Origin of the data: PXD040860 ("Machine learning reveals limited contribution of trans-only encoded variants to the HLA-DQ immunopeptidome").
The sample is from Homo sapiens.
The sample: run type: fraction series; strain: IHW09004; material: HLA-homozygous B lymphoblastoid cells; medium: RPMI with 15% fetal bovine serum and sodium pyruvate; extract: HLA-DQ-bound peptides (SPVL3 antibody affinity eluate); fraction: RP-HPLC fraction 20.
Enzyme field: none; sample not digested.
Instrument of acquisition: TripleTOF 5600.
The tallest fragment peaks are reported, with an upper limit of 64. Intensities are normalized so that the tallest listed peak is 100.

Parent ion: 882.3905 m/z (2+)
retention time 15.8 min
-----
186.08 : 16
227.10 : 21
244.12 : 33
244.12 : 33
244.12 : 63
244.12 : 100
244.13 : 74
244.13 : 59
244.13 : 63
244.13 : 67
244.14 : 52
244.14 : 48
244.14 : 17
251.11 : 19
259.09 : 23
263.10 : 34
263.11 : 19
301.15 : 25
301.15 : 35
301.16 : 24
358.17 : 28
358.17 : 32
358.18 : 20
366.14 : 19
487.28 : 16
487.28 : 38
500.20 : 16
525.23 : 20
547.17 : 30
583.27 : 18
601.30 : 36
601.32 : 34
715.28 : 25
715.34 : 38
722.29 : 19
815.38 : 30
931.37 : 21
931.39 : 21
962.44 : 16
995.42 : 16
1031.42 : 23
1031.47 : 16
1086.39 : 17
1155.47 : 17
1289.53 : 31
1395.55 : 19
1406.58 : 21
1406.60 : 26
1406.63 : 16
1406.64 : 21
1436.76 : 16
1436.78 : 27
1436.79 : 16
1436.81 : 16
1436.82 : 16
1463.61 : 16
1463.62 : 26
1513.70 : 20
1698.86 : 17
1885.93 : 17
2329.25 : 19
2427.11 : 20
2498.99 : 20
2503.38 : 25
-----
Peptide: NPEGSETSFVDSGVGGPQ
Chance of being right: 90%
Lower-ranked matches: none
Modifications: none; Calculated mass: 1762.7646 Da; Precursor error: +1.1 ppm; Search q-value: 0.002; Source protein: Phosphatidylinositol-3,5-bisphosphate 3-phosphatase MTMR4 (MTMR4, Q9NYA4); Location: 650-667; Organism: Homo sapiens; Neutral mass: 1762.766 Da; Order not fixed by the main ion series: N1-T7, V10-D11, S12-V14, P17-Q18
Fragment assignments: 227.10 (y2-NH3); 244.13 (y2); 301.15 (y3); 358.17 (y4); 500.20 (int PEGSE); 601.30 (y7); 715.28 (b7); 815.38 (y9); 931.37 (b9-H2O); 962.44 (y10); 1031.42 (b10-NH3); 1031.47 (y11-H2O); 1289.53 (b13-H2O); 1406.60 (b14); 1463.62 (b15)